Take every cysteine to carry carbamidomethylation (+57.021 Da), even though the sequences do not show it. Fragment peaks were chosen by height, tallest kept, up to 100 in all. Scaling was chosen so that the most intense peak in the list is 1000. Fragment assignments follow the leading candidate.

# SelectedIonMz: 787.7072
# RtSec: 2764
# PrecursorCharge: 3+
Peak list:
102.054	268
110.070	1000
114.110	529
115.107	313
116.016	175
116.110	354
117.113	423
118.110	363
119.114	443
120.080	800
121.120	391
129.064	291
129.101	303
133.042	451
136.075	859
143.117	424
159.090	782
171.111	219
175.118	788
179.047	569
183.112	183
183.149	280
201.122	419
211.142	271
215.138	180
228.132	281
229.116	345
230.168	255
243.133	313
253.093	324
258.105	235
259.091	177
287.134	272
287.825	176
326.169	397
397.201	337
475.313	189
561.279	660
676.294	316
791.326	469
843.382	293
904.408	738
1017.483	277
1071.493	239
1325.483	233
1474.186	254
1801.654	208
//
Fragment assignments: 175.118 y1 +R, 561.279 y4 +AWE, 676.294 y5 +D, 791.326 y6 +D, 904.408 y7 +L, 1017.483 y8 +I, 229.116 b2 +ID, 843.382 b7, 1071.493 b9 +LD, 287.134 y2-NH3, 201.122 a2, 102.054 imm(E), 110.070 imm(H), 133.042 imm(C(cam)), 136.075 imm(Y), 159.090 imm(W)
Candidate: IDVQHSYLDCLILDDAWER (confidence 90%)
Calculated monoisotopic mass: 2360.1107 Da
Precursor mass error: -4.6 ppm
Share of listed intensity explained: 45%
Measured neutral mass: 2360.100 Da
Order not fixed by the main ion series: I1-D2, V3-Y7, L8-D9, C10-L11, A16-E18

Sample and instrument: The study covers Rattus norvegicus and Clonorchis sinensis. Sample details: time: adult stage. The proteins were cleaved with trypsin. Acquisition was done on LTQ Orbitrap Elite.